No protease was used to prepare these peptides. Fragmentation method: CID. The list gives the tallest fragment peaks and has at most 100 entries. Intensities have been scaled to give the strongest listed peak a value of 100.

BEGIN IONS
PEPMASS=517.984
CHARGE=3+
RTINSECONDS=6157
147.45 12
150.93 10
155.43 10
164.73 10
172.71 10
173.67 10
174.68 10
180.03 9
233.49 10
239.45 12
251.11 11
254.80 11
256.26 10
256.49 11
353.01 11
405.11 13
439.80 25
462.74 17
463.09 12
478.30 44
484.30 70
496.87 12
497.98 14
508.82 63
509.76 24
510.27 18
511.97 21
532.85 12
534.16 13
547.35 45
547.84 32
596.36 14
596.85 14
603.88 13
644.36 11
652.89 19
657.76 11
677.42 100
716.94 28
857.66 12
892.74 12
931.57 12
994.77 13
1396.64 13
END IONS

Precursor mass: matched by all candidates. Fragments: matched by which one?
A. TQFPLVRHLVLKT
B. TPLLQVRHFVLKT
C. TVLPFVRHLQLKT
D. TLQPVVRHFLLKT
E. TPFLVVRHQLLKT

Candidate E: TPFLVVRHQLLKT. The matched b and y ions number 3 for A, 4 for B, 3 for C, 4 for D and 6 for E.

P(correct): 99%
Identified fragments:
  547.35 y9++
  603.88 y10++
  677.42 y11++
  484.30 y12+++
  596.36 b10++
  652.89 b11++
  716.94 b12++
  511.97 parent-H2O+++
  596.85 b10++ 13C